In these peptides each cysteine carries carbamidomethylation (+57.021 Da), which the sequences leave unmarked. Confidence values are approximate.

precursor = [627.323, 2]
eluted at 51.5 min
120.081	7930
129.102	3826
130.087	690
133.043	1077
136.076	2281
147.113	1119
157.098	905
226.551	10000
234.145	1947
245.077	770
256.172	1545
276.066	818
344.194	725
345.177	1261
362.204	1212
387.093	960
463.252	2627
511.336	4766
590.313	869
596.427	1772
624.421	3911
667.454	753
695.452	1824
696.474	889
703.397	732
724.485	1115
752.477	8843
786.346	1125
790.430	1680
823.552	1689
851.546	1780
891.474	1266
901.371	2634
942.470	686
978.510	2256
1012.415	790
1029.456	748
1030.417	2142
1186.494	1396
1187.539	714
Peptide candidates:
1. AGFSTSLSDQLK [firm]
Modifications: none | Elemental formula: C54H88N14O20 | Calculated monoisotopic mass: 1252.6299 Da | Bond coverage: 6 of 11 | Neutral mass: 1252.631 Da
Interpreted peaks: imm F 120.081 | y1-H2O 129.102 | y9 978.510 | y7 790.430 | y8 891.474 | y1 147.113 | y5 590.313 | y6 703.397 | y1-NH3 130.087
Likely interfering peptide: RLLQLAGVEDCYTQSK [z=3] - y2 234.145 | y3 362.204 | y4 463.252 | b4 511.336 | b5 624.421 | b6 695.452 | b7 752.477 | y6 786.346 | b8 851.546 | y7 901.371 | y8 1030.417 | y10 1186.494

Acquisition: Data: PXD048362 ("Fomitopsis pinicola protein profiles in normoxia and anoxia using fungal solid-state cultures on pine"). The biological material was derived from Fomitopsis pinicola. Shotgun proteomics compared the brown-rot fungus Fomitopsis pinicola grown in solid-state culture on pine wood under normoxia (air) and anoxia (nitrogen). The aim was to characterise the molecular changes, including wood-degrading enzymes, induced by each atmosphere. Proteins were proteolysed with trypsin. Tandem mass spectra were obtained on Orbitrap Exploris 480.